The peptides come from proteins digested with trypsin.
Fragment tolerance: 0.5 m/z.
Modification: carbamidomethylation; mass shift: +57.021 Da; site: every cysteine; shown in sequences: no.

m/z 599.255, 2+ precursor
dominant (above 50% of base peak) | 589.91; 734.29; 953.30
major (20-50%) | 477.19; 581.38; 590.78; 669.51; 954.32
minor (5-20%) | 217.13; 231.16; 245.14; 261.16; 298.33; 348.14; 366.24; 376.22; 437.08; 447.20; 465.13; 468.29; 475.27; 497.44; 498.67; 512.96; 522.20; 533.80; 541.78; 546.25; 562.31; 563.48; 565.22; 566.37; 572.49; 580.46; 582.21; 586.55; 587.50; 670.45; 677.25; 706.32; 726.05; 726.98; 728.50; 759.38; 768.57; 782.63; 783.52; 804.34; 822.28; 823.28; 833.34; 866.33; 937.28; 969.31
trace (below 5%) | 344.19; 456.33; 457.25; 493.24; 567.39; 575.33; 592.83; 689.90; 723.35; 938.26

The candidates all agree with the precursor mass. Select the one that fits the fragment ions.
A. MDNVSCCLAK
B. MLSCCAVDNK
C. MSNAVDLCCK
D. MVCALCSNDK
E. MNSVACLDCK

Option B, MLSCCAVDNK. In terms of matched b and y ions, the counts are 1 for A, 13 for B, 3 for C, 5 for D and 3 for E.

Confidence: firm, 99%
Explained peaks: precursor-18^2 = 589.91 | y8 = 953.30 | y8 13C = 954.32 | y8^2 = 477.19 | y3 = 376.22 | b7 = 822.28 | b8 = 937.28 | y6 = 706.32 | a2 = 217.13 | y9^2 = 533.80 | y2 = 261.16 | y7 = 866.33 | b2 = 245.14 | y4 = 475.27 | y5 = 546.25 | b7-18 = 804.34 | b7 13C = 823.28 | b8 13C = 938.26 | b6 = 723.35